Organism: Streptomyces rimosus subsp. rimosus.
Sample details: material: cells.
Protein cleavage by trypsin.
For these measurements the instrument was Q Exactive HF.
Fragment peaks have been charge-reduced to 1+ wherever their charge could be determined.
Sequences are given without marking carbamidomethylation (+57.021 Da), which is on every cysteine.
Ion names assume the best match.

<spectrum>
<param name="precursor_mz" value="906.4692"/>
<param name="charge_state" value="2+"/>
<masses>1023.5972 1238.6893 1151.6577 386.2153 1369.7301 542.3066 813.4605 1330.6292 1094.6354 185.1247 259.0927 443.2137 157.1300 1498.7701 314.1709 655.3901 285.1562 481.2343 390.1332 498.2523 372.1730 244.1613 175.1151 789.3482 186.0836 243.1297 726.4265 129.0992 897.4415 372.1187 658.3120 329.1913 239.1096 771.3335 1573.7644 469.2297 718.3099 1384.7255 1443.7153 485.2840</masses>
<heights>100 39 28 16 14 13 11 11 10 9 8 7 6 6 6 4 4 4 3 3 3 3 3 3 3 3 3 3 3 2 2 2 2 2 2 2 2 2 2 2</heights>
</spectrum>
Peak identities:
- 329.1913: y3
- 386.2153: y4
- 485.2840: y5
- 542.3066: y6
- 655.3901: y7
- 726.4265: y8
- 813.4605: y9
- 1023.5972: y11
- 1094.6354: y12
- 1151.6577: y13
- 1238.6893: y14
- 1369.7301: y15
- 1498.7701: y16
- 314.1709: b3
- 443.2137: b4
- 718.3099: b7
- 789.3482: b8
- 771.3335: b8-H2O
- 259.0927: internal-EE
- 390.1332: internal-EEM
Proposed sequence: ALEEMSGAPISAIGVGPGR
Chance of being right: 0.99
Modifications: none; Formula: C77H130N22O26S; Theoretical neutral mass: 1810.9247 Da; Error: -0.5 ppm; Intensity explained: 79%; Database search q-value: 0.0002; Taxon: Streptomyces rimosus; Order not fixed by the main ion series: A1-E3, P9-I10, P17-R19